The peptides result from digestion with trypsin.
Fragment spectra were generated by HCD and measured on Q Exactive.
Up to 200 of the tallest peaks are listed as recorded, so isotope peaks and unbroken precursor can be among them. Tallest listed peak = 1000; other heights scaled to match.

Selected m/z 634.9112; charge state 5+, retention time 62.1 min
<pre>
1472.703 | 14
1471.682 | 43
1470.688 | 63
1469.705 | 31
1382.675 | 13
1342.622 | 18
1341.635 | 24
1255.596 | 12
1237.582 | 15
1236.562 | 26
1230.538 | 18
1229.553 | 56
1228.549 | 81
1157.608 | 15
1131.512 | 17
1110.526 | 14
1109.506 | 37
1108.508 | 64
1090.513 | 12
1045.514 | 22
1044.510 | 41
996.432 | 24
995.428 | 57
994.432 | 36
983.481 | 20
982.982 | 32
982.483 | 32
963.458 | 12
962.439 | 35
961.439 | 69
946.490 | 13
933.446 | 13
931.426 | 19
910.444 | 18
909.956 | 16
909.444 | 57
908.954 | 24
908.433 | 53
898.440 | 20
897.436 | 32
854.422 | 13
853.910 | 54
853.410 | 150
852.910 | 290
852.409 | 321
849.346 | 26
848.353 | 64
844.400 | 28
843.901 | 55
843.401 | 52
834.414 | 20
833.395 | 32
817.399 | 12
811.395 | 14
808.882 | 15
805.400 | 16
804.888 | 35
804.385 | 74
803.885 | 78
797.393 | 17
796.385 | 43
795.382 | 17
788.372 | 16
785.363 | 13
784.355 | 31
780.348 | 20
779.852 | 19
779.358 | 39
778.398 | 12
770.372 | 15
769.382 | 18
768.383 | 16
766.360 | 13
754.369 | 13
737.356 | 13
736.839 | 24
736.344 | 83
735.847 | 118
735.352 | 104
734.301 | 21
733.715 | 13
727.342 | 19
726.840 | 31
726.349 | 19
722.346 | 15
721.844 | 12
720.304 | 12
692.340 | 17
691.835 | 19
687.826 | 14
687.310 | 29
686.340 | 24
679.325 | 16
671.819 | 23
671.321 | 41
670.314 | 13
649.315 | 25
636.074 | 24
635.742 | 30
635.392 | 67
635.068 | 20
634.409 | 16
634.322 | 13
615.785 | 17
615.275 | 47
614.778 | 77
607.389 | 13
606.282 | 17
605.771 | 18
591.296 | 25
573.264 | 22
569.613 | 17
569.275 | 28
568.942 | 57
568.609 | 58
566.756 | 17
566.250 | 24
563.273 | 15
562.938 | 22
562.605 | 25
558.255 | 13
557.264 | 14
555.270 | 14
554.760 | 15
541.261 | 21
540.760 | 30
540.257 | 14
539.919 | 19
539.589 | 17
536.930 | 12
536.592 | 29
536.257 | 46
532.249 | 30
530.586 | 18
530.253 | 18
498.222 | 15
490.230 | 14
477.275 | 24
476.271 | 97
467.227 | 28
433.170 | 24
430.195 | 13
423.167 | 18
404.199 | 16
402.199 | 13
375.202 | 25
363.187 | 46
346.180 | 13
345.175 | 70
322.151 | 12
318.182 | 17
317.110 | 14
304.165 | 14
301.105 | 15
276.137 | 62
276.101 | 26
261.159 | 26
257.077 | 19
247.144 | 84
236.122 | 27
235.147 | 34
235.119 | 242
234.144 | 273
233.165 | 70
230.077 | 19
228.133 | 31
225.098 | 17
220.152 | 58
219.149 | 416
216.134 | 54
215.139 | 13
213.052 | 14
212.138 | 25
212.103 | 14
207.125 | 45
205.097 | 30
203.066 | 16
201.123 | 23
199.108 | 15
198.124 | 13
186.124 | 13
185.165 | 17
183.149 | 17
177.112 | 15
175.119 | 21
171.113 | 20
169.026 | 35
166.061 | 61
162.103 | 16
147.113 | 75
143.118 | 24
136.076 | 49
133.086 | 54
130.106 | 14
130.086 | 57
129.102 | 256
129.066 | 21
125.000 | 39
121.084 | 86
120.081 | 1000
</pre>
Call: VFGAM(ox)KGASDGGIFIPHSGNRFPGYDIESK (prob. 0.99)
Molecular formula: C142H212N38O43S | Theoretical neutral mass: 3169.5291 Da | Cleavages seen: 17 of 29 | Neutral mass: 3169.520 Da | Residues whose order the peaks leave open: V1-F2, M5-A8, D10-I13, G19-F22, P23-Y25
Annotated peaks:
147.11,y1
234.14,y2
363.19,y3
476.27,y4
591.30,y5
908.43,y8
1382.68,y12
691.84,y12^2
1469.71,y13
735.35,y13^2
803.89,y14^2
536.26,y14^3
852.41,y15^2
568.61,y15^3
908.95,y16^2
982.48,y17^2
769.38,y21^3
247.14,b2
304.17,b3
375.20,b4
778.40,b8
129.10,y1-H2O
130.09,y1-NH3
216.13,y2-H2O
345.18,y3-H2O
726.35,y13-H2O^2
726.84,y13-NH3^2
843.40,y15-H2O^2
219.15,a2
129.07,int GA
143.12,int GI-CO
171.11,int GI
186.12,int KG
203.07,int SD
205.10,int FG
207.13,int PH-CO
225.10,int HS
228.13,int GGI
230.08,int DGG
233.17,int IF-CO
235.12,int PH
261.16,int IF
276.10,int GAM(ox)
276.14,int M(ox)K
317.11,int SDGG
318.18,int GIF
322.15,int PHS
404.20,int GAM(ox)K
423.17,int FGAM(ox)
433.17,int PGYD
649.32,int PHSGNR
120.08,Imm-F
136.08,Imm-Y
121.08,Imm-F isotope
130.11,y1-H2O isotope
220.15,a2 isotope
235.15,y2 isotope
236.12,int PH isotope
346.18,y3-H2O isotope
477.28,y4 isotope
536.59,y14^3 isotope
536.93,y14^3 2nd isotope
568.94,y15^3 isotope
569.28,y15^3 2nd isotope
569.61,y15^3 3rd isotope
692.34,y12^2 isotope
727.34,y13-NH3^2 isotope
804.39,y14^2 isotope
804.89,y14^2 2nd isotope
843.90,y15-H2O^2 isotope
844.40,y15-H2O^2 2nd isotope
852.91,y15^2 isotope
853.41,y15^2 2nd isotope
853.91,y15^2 3rd isotope
909.44,y8 isotope
910.44,y8 2nd isotope
982.98,y17^2 isotope
983.48,y17^2 2nd isotope